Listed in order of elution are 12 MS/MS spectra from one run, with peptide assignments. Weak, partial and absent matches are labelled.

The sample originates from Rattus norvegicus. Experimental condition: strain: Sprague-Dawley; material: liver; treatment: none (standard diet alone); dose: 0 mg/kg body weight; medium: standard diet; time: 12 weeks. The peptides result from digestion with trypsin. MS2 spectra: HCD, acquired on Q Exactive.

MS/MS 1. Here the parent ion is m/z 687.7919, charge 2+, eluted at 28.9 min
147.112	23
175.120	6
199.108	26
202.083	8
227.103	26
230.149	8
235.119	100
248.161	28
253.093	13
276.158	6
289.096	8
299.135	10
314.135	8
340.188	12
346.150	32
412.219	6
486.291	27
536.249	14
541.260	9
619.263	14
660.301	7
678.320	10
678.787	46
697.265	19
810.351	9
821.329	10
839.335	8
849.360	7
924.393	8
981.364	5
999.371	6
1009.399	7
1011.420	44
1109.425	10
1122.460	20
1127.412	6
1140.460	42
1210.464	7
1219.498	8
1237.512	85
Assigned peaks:
ion	m/z
y1	147.11
int(PE-28)	199.11
int(SN)	202.08
int(PE)	227.10
y2-18	230.15
b2	235.12
y2	248.16
int(PES)	314.14
b3-18	346.15
int(PESNL)	541.26
y10^2+	619.26
b6-18	660.30
b6	678.32
precursor-18^2+	678.79
y5	697.27
y6	810.35
b7-17	821.33
y7	924.39
b8-17	981.36
y8	1011.42
b9-18	1109.43
y9-18	1122.46
b9	1127.41
y9	1140.46
b10-18	1210.46
y10-18	1219.50
y10	1237.51
Best match: HPESNLC(cam)C(cam)Q(deam)TK
Certainty: 80%
Other possibilities: HPESN(deam)LC(cam)C(cam)QTK (15%)

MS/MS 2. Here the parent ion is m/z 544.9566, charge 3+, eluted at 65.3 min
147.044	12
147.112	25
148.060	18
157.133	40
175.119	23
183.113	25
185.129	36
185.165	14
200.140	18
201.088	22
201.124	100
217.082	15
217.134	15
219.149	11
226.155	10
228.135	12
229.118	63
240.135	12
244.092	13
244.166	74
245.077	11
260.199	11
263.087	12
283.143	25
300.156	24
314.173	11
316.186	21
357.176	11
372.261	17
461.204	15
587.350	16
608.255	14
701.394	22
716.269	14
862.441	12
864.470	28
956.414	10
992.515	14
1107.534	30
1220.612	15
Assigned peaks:
ion	m/z
y1	147.11
int(AL-28)	157.13
int(AL)	185.13
int(Q(deam)A)	201.09
a2	201.12
y2-18	226.16
b2	229.12
int(DQ)	244.09
y2	244.17
b3	300.16
int(Q(deam)AL)	314.17
int(LDQ)	357.18
y3	372.26
y5	587.35
y6	701.39
y8	992.52
y9	1107.53
y10	1220.61
Best match: VQ(deam)ALLDQYNSQKPK
Certainty: 98%

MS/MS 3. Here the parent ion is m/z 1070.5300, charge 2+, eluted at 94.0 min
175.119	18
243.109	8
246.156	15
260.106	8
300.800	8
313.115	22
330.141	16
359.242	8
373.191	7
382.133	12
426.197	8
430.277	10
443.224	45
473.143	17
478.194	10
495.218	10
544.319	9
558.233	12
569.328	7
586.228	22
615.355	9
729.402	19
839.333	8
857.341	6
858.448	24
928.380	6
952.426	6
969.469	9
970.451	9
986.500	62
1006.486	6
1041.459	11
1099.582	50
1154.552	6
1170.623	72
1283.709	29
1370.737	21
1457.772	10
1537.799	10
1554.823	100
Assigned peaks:
ion	m/z
y1	175.12
y2	246.16
int(SD(-h2o)Q)	313.12
y3	359.24
b4	426.20
y4	430.28
int(SD(-h2o)QC(cam))	473.14
y5	544.32
a5	558.23
int(PSSLAI)	569.33
b5	586.23
y6	615.36
y7	729.40
b8-18	839.33
b8	857.34
y8	858.45
b9-18	952.43
y9-17	969.47
y9	986.50
b10	1041.46
y10	1099.58
b11	1154.55
y11	1170.62
y12	1283.71
y13	1370.74
y14	1457.77
y15-17	1537.80
y15	1554.82
Best match: ISD(-h2o)QC(cam)PSSLAIQENANALAR
Certainty: 70%
Other possibilities: IS(-h2o)DQC(cam)PSSLAIQENANALAR (15%)

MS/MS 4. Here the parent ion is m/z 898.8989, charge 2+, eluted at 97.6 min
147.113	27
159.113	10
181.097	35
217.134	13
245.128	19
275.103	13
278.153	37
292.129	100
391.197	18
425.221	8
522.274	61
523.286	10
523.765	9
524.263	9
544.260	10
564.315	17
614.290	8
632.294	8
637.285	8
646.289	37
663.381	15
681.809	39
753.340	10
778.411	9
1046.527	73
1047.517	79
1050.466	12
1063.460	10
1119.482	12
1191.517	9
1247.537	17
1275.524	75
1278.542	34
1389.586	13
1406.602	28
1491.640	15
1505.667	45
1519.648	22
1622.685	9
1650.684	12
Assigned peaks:
ion	m/z
y1	147.11
int(PF-28)	217.13
int(PF)	245.13
b2-17	275.10
y2	278.15
b2	292.13
b3	391.20
y3	425.22
y4	522.27
y12^2+	753.34
y8	1063.46
y9	1191.52
a10	1247.54
b10	1275.52
y10	1278.54
y11-17	1389.59
y11	1406.60
y12	1505.67
b12	1519.65
a13	1622.69
b13	1650.68
Best match: YQVQSQENFEPFMK plus a sodium ion in place of a proton (+21.982 Da), site not determined
Certainty: 90%

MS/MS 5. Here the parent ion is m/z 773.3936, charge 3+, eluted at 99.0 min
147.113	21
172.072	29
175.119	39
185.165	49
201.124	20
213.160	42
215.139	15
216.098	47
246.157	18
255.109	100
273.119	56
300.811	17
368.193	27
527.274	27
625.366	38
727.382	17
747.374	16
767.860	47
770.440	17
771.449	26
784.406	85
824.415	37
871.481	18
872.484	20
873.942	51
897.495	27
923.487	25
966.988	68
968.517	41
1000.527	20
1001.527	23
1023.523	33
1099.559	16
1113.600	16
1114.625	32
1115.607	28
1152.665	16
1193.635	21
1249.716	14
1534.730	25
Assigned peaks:
ion	m/z
b2	172.07
y1	175.12
int(VL-28)	185.17
int(IS)	201.12
int(VL)	213.16
int(TI)	215.14
y2	246.16
b3-18	255.11
b3	273.12
b4-18	368.19
y5	527.27
y7	727.38
y16^2+	767.86
y8	784.41
y17^2+	824.42
y18^2+	873.94
y9	897.50
y19^2+	923.49
y20^2+	966.99
y10	968.52
y21^2+	1023.52
y11	1099.56
y16	1534.73
Best match: NGTISVVLGGD(-h2o)HSMAIGSISGHAR
Certainty: 65%
Other possibilities: NGTISVVLGGDHS(-h2o)MAIGSISGHAR (20%)

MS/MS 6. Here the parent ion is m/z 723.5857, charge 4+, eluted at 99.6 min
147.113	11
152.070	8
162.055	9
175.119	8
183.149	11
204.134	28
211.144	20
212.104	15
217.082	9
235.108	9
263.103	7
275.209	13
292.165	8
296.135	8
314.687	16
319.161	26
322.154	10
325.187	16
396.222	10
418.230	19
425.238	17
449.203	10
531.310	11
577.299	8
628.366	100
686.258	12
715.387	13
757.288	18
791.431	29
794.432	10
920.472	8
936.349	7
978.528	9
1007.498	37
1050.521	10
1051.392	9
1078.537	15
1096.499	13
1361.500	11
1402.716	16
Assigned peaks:
ion	m/z
y1	147.11
int(PL-28)	183.15
y2	204.13
int(PL)	211.14
int(PN)	212.10
int(SE)	217.08
int(AY)	235.11
int(DF)	263.10
int(YK)	292.17
b3	296.14
y6^2+	314.69
y3	319.16
int(PNL)	325.19
y7^2+	396.22
y4	418.23
int(PLVD)	425.24
y5	531.31
y6	628.37
y7	791.43
y8	920.47
b8	936.35
y9	1007.50
y10	1078.54
b11	1361.50
y13	1402.72
Best match: GTHM(diox)ENAYDFYKPNLASEYPLVDGK
Certainty: 85%

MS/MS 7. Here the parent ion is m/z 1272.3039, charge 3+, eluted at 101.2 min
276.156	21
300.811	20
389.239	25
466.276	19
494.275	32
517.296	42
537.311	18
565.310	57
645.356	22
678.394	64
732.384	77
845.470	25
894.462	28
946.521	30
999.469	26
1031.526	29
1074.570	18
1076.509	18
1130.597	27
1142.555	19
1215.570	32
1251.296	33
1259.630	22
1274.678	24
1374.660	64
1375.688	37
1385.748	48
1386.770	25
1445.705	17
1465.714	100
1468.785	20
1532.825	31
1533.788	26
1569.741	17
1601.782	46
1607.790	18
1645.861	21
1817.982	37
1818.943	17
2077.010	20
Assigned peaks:
ion	m/z
y2	276.16
y3	389.24
a4	466.28
b4	494.28
y5	517.30
a5	537.31
b5	565.31
y6	645.36
b6	678.39
y7	732.38
y8	845.47
b8	894.46
y9	946.52
b19^2+	999.47
b9	1031.53
y10	1074.57
b21-18^2+	1076.51
b10	1130.60
b23^2+	1215.57
b11	1259.63
b12	1374.66
y13	1385.75
b13	1445.71
y14	1532.83
b15	1601.78
y15	1645.86
y17	1817.98
y20	2077.01
Best match: VISH(cam)AISEHVEDAGVHSGDATLM(ox)LPTQTISQGAIEK
Certainty: 55%
Other possibilities: (cam)-VISHAISEHVEDAGVHSGDATLM(ox)LPTQTISQGAIEK (20%)

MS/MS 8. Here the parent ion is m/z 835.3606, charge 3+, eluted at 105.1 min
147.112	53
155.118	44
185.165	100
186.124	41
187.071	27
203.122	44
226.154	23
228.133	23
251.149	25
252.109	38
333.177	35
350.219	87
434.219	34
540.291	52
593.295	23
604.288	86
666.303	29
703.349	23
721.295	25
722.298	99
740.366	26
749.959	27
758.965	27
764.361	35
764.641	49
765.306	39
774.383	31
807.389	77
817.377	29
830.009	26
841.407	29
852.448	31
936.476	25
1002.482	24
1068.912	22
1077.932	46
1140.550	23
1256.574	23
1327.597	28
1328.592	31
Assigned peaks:
ion	m/z
y1	147.11
a2	185.17
y3	333.18
b3	350.22
y4	434.22
b5	593.30
y6	666.30
b6	740.37
b7	841.41
b8-18	936.48
y18-18^2+	1068.91
y18^2+	1077.93
b10	1140.55
Best match: VIHNEFTLGEEC(cam)ELETMTGEK and a calcium ion in place of two protons (+37.947 Da), position not fixed by the fragments
Certainty: 40%

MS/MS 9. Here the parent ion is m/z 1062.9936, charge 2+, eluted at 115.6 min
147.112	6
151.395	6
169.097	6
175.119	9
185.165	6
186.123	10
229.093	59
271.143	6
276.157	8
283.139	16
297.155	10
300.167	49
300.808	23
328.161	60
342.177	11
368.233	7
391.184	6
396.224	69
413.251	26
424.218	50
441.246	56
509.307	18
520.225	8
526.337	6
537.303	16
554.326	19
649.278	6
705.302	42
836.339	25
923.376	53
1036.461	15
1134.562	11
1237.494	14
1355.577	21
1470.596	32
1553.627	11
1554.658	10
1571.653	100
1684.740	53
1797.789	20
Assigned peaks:
ion	m/z
y1	147.11
b3	229.09
int(GNV)	271.14
y2	276.16
a4	300.17
b4	328.16
y3	391.18
a5	413.25
b5-17	424.22
b5	441.25
y4	520.23
a6	526.34
b6-17	537.30
b6	554.33
y6	705.30
y7	836.34
y8	923.38
y9	1036.46
y10-17	1237.49
y11	1355.58
y12	1470.60
y13-18	1553.63
y13	1571.65
y14	1684.74
Best match: GGNVLITDTW(diox)ISMGQEDEK
Certainty: 90%

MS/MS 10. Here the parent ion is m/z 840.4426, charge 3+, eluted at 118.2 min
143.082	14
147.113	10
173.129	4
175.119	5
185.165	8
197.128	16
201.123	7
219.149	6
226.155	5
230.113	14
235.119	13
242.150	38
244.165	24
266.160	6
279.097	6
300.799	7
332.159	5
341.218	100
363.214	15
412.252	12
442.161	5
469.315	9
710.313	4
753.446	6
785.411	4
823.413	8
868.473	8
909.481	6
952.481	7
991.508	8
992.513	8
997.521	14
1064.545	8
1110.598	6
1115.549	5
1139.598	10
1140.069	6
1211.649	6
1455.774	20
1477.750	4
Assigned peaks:
ion	m/z
b2	143.08
y1	147.11
y2-18	226.16
int(PH)	235.12
b3	242.15
y2	244.17
int(HK)	266.16
int(LW(diox))	332.16
y3	341.22
int(PHK)	363.21
y4	412.25
y7	753.45
y8	868.47
y9	997.52
b9	1064.55
y10	1110.60
y19^2+	1139.60
y11	1211.65
y13	1455.77
Best match: AAVLW(diox)EPHKPFTIEDIEVAPPK
Certainty: 85%

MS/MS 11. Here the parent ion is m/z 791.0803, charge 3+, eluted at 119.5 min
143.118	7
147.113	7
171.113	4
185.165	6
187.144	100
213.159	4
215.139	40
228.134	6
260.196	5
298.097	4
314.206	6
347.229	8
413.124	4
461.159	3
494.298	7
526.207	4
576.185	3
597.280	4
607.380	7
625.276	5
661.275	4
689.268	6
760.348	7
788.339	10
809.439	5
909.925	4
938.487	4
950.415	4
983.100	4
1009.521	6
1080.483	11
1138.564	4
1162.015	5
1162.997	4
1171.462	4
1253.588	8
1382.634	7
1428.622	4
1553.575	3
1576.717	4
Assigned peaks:
ion	m/z
a2	143.12
y1	147.11
b2	171.11
b3	228.13
y14^2+	909.93
Best match: VAGLLVLNYSHDYNH(cam)WLATK
Certainty: 20%
Other possibilities: VAGLLVLNYSH(cam)DYNHWLATK (15%)

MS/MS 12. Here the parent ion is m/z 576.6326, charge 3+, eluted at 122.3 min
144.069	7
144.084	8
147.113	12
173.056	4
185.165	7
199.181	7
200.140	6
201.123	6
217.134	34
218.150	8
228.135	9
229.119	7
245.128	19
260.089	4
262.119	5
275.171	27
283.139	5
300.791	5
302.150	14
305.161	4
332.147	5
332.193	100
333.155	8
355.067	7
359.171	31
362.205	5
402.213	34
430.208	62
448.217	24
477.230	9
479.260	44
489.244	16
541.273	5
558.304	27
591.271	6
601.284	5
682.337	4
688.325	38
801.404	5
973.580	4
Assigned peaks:
ion	m/z
y1	147.11
b2	173.06
b3	260.09
y3	362.21
y4	477.23
y5	591.27
b6	601.28
b7-18	682.34
y6	688.33
y7	801.40
Best match: DGSIDLVINLPNN(deam)NTK
Certainty: 80%
Other possibilities: DGSIDLVINLPN(deam)NNTK (5%)